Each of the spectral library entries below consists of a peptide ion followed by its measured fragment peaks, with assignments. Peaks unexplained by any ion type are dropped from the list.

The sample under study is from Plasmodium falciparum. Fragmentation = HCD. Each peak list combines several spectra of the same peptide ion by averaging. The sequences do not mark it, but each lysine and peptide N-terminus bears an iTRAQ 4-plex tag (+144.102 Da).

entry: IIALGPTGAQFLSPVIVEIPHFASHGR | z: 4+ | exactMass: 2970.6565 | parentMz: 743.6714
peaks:
145.108   1072 = whole tag
169.134   2354 = internal-PV-CO
185.165   973 = internal-VI-CO
197.129   2612 = internal-PV
213.160   786 = internal-VI
235.119   1063 = internal-PH
258.193   1097 = b1
266.150   1138 = internal-SPV-H2O
284.161   1329 = internal-SPV
310.213   1338 = internal-PVI
371.278   1938 = b2
442.315   6797 = b3
454.728   1310 = y8++
456.232   1046 = y4
527.269   1758 = y5
527.405   762 = a4
538.324   1436 = internal-PVIVE
555.399   4534 = b4
612.421   7388 = b5
625.326   816 = y11++
674.337   2212 = y6
681.868   1083 = y12++
779.929   1360 = y14++
810.523   776 = b7
811.396   792 = y7
823.445   910 = y15++
867.545   911 = b8
908.449   10000 = y8
938.582   864 = b9
1021.534   1252 = y9
1066.640   775 = b10
1150.577   1199 = y10
1249.644   1145 = y11
Confidence: 99%

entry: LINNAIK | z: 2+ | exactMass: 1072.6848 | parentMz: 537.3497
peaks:
145.108   3568 = whole tag
230.197   480 = a1
258.193   714 = b1
274.187   1100 = y1-NH3
291.215   10000 = y1
404.299   3755 = y2
475.335   2276 = y3
485.321   1317 = b3
528.837   3561 = p-NH3++
589.379   2178 = y4
599.363   2004 = b4
670.401   2599 = b5
686.396   624 = y5-NH3
703.422   3984 = y5
783.485   700 = b6
799.481   444 = y6-NH3
816.512   3213 = y6
Confidence: 99%

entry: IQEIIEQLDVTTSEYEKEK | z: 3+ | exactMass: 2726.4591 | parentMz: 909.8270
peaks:
136.076   4797 = Y immonium
145.108   4810 = whole tag
230.198   1011 = a1
258.193   1571 = b1
291.215   10000 = y1
357.177   1106 = internal-QLD
371.193   2654 = internal-QEI
386.252   1542 = b2
402.247   1775 = y2-H2O
420.257   1799 = y2
456.246   1910 = internal-QLDV
692.456   1975 = y3
741.465   3145 = b5
870.508   1771 = b6
984.567   1194 = y5
1200.636   1293 = y7
1402.730   1097 = y9
Confidence: 99%